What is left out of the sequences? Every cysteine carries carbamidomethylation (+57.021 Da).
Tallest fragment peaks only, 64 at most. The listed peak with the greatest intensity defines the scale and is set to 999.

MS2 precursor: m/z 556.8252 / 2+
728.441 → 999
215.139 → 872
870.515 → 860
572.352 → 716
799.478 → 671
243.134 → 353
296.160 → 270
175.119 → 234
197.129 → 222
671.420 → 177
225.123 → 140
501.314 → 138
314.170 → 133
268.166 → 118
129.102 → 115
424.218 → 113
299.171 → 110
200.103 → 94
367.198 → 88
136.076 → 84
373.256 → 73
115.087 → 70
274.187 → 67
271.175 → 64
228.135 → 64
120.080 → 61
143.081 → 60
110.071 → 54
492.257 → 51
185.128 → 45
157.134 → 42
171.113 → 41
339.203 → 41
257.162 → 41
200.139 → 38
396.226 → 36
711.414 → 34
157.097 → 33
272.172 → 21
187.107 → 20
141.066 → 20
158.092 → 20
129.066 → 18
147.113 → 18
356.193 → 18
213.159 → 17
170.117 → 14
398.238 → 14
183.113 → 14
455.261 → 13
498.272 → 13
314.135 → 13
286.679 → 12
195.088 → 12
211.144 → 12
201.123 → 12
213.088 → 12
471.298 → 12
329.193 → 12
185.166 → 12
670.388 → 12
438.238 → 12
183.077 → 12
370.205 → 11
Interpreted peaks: y1 at 175.119; y2 at 274.187; y3 at 373.256; y4 at 501.314; y5 at 572.352; y5^2+ at 286.679; y6 at 671.420; y7 at 728.441; y8 at 799.478; y9 at 870.515; b2 at 243.134; b3 at 314.170; y1-NH3 at 158.092; y2-NH3 at 257.162; y7-NH3 at 711.414; b2-H2O at 225.123; b3-H2O at 296.160; b4-H2O at 367.198; b5-H2O at 424.218; a2 at 215.139; internal-AA-CO at 115.087; internal-AG at 129.066; internal-GV-CO at 129.102; internal-AA at 143.081; internal-GV at 157.097; internal-LA-CO at 157.134; internal-VA at 171.113; internal-LA at 185.128; internal-AQ at 200.103; internal-QV-CO at 200.139; internal-QV at 228.135; internal-VAQ at 299.171; internal-GVAQ at 356.193; internal-VAQV at 398.238
Rank 1: ELAAGVAQVVR, probability 99%
Modified residues: none | Precursor error: +0.8 ppm | Explained intensity: 87% | Cleavages seen: 9 of 10 | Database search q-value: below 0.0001 | Source protein: BAG domain-containing protein (A0A3Q7FL82) | Location: 370-380 | Residues whose order the peaks leave open: E1-L2

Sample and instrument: Sample species: Solanum lycopersicum. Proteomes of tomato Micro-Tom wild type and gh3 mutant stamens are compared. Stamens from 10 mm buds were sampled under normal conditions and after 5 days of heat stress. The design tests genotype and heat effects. Sample conditions: strain: Micro-Tom; material: stamens from 10 mm floral buds. Digestion enzyme: trypsin. The instrument in this experiment was Q Exactive.